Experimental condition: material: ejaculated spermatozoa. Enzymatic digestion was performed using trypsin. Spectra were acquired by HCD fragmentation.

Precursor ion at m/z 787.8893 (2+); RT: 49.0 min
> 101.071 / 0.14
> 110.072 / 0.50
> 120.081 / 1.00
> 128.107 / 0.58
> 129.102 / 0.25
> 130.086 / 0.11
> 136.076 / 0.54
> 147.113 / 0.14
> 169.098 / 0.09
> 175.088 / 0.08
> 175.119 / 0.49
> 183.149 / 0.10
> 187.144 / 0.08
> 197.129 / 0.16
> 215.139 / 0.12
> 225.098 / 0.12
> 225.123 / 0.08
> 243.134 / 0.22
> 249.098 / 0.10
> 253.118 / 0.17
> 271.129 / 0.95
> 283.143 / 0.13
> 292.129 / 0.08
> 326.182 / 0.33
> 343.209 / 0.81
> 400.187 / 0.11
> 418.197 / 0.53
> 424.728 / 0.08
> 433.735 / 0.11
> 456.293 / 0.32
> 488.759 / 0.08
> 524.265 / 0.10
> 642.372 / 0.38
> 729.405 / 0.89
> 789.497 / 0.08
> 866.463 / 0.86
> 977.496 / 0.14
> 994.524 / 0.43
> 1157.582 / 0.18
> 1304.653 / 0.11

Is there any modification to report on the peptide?
Yes: acetylation on the N-terminus.

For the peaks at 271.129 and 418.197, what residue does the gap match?
Gap of 147.068 observed, consistent with residue mass 147.068 for phenylalanine (F).

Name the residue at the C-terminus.
Arginine (R).

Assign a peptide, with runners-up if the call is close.
(+42.01)-LDFYQHSWLPAR
Match probability: 99%

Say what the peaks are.
| m/z | ion |
|---|---|
| 120.08 | imm(F) |
| 271.13 | b2 |
| 729.41 | y6 |
| 866.46 | y7 |
| 343.21 | y3 |
| 128.11 | a1 |
| 136.08 | imm(Y) |
| 418.20 | b3 |
| 110.07 | imm(H) |
| 175.12 | y1 |
| 994.52 | y8 |
| 642.37 | y5 |
| 326.18 | y3-NH3 |
| 456.29 | y4 |
| 243.13 | a2 |
| 1157.58 | y9 |
| 253.12 | b2-H2O |
| 101.07 | imm(Q) |
| 977.50 | y8-NH3 |
| 225.10 | internal HS |
| 433.74 | y7²⁺ |
| 1304.65 | y10 |
| 400.19 | b3-H2O |
| 524.27 | internal HSWL |
| 169.10 | internal PA |
| 488.76 | y8-H2O²⁺ |
| 424.73 | y7-H2O²⁺ |
| 292.13 | internal YQ |

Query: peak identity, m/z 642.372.
Ion y5 is the peak at m/z 642.372: the last 5 residues (WLPAR), charge 1+.

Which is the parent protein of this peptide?
MYG1 exonuclease (MYG1, Q9HB07), residues 232 to 243.